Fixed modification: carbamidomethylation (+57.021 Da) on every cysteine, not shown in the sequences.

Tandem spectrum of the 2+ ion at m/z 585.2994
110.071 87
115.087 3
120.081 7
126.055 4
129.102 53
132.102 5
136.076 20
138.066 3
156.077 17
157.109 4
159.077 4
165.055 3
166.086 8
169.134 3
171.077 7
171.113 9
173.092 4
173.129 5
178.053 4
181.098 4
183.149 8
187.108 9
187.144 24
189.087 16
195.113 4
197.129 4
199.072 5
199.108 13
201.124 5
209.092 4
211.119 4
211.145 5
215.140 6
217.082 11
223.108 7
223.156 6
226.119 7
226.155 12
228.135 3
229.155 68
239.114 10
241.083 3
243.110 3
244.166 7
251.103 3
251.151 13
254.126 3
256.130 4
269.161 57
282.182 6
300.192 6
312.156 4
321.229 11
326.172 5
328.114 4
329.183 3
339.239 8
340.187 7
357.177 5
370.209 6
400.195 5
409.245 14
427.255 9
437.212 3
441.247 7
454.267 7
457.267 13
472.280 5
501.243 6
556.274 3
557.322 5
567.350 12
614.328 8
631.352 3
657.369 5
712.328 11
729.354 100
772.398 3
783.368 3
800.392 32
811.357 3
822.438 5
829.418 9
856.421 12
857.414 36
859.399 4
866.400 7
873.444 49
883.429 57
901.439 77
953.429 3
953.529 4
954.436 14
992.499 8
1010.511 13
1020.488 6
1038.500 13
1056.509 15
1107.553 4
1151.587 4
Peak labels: 132.102 y1, 269.161 y2, 370.209 y3, 441.247 y4, 556.274 y5, 400.195 b3, 501.243 b4, 614.328 b5, 729.354 b6, 800.392 b7, 901.439 b8, 1038.500 b9, 251.151 y2-H2O, 254.126 b2-NH3, 712.328 b6-NH3, 783.368 b7-NH3, 883.429 b8-H2O, 1020.488 b9-H2O, 772.398 a7, 873.444 a8, 110.071 immonium H
Candidate sequences:
  RNETLDATHL | 0.99
PTMs: none
Molecular formula: C48H80N16O18
Calculated mass: 1168.5836 Da
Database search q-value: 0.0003
Protein's organism: Caenorhabditis elegans
Residues whose order the peaks leave open: R1-E3

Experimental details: Sample from Caenorhabditis elegans. The sample: strain: syp-4::ha(ie29); gfp::cosa-1(meIs8); genotype: HA-tagged SYP-4, GFP-tagged COSA-1; material: meiotic nuclei from germline; time: young adult (48 hours after L1); medium: peptone-enriched nematode growth medium with E. coli OP50; treatment: bait: anti-HA antibody (SYP-4::HA); extract: anti-HA immunoprecipitation, in-gel digestion. Proteolysis was carried out with chymotrypsin.